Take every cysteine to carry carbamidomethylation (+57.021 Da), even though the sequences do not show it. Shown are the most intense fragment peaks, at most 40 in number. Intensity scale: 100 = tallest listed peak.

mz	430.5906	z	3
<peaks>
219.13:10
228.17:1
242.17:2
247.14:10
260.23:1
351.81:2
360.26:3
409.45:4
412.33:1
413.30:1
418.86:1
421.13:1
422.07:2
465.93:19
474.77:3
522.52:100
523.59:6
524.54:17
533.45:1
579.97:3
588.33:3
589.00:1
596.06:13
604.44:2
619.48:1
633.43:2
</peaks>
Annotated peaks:
- y7^2+, 409.45
- y8^2+ +I, 465.93
- y9^2+ +I, 522.52
- y10^2+ +F, 596.06
- b2 +VF, 247.14
- b3 +I, 360.26
- b5 +ID, 588.33
- a2, 219.13
Rank 1: VFIIDSQALKR - 99%
PTMs: none
Formula: C59H100N16O16
Intensity explained: 76%
Backbone bonds with an ion: 5 of 10
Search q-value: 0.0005
Species: Staphylococcus aureus
Neutral mass: 1288.750 Da
Residues whose order the peaks leave open: S6-R11

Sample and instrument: Taxon: Staphylococcus aureus subsp. aureus str. Newman. Sample details: strain: Newman; material: cells; medium: chemically defined medium without methionine; treatment: methionine addition after methionine deprivation; dose: 10 mM methionine. Protease: trypsin. Fragment tolerance: 0.5 m/z.